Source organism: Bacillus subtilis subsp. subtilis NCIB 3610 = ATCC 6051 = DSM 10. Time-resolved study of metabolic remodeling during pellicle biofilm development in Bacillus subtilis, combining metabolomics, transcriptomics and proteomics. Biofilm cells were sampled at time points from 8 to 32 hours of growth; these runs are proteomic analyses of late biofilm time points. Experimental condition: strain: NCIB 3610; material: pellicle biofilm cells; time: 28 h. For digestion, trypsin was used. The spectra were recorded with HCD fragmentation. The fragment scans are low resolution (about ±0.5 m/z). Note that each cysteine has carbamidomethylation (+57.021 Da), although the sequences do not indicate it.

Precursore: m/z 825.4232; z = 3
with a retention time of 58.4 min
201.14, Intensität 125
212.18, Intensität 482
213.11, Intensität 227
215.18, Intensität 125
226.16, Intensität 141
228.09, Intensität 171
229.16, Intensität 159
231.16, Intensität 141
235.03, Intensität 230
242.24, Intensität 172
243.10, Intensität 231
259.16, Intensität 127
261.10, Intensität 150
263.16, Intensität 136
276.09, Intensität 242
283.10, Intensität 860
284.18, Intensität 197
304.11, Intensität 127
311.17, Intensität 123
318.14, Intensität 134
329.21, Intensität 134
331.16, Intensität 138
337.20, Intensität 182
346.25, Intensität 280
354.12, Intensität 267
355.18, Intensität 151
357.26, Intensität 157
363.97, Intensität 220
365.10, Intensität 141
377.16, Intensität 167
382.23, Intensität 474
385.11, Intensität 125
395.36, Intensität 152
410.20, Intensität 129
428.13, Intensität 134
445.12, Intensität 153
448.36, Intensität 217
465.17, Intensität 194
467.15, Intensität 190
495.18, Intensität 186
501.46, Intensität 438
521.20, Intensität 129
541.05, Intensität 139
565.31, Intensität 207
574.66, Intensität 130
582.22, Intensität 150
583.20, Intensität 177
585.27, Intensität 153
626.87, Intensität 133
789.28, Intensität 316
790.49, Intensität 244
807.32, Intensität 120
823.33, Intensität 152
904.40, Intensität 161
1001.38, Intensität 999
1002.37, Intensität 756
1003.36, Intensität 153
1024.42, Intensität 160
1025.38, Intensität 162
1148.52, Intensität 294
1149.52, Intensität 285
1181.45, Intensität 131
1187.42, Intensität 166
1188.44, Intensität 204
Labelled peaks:
  276.09 y2 +TR
  377.16 y3 +T
  448.36 y4 +A
  585.27 y5 +H
  789.28 y7 +GF
  395.36 y7^2
  904.40 y8 +D
  1001.38 y9 +P
  501.46 y9^2
  1148.52 y10 +F
  212.18 b2 +PN
  283.10 b3 +A
  382.23 b4 +V
  495.18 b5 +L
  582.22 b6 +S
  823.33 b9 +LGA
  565.31 b6-17
  1002.37 y9 13C
Putative peptide: PNAVLSLGAVEFQFPDGFHATTR (99%)
Intensity explained: 46%; Bond coverage: 14 of 22; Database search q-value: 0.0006; Protein: Probable biofilm-surface layer protein B (bslB, P39632); Measured neutral mass: 2473.248 Da